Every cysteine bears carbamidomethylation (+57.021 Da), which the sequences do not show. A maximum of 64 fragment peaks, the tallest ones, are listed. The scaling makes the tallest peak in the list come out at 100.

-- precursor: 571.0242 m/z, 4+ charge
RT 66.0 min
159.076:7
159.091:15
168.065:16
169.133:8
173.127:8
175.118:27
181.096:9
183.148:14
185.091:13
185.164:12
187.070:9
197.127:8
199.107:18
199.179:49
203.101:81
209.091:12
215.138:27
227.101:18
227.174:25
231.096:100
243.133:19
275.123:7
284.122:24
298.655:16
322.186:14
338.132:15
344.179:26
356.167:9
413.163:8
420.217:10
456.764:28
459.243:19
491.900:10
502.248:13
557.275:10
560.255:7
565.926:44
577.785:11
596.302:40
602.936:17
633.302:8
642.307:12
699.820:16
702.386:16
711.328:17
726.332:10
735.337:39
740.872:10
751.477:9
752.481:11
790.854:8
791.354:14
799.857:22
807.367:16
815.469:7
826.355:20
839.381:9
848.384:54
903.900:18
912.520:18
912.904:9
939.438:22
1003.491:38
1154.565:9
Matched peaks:
175.118,y1 +R
322.186,y2 +F
459.243,y3 +H
596.302,y4 +H
298.655,y4++
711.328,y5 +D
356.167,y5++
826.355,y6 +D
939.438,y7 +L
1154.565,y9 +SK
577.785,y9++
642.307,y10++ +E
699.820,y11++ +D
735.337,y12++ +A
799.857,y13++ +E
848.384,y14++ +P
565.926,y14+++
912.904,y15++ +E
231.096,b2 +TE
344.179,b3 +L
633.302,y10-H2O++
726.332,y12-H2O++
790.854,y13-H2O++
839.381,y14-H2O++
903.900,y15-H2O++
203.101,a2
159.076,int. AD-CO
187.070,int. AD
199.107,int. EP-CO
199.179,int. LI-CO
209.091,int. EP-H2O
215.138,int. EL-CO
227.101,int. EP
227.174,int. LI
243.133,int. EL
275.123,int. HH
413.163,int. PEAD
791.354,y13-H2O++ iso1
Candidates, best first:
1. TELIEPEADESKLDDHHFR (prob. 0.99)
Mass error: +0.8 ppm
Explained intensity: 71%
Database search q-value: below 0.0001
Measured neutral mass: 2280.068 Da
Order not shown by the fragments: T1-E2, S11-K12

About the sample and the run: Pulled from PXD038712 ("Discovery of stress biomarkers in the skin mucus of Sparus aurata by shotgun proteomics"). The specimen is from Sparus aurata. Recorded for this sample: material: skin mucus; treatment: hypoxia. Digestion of the proteins employed trypsin. These spectra were measured on Q Exactive.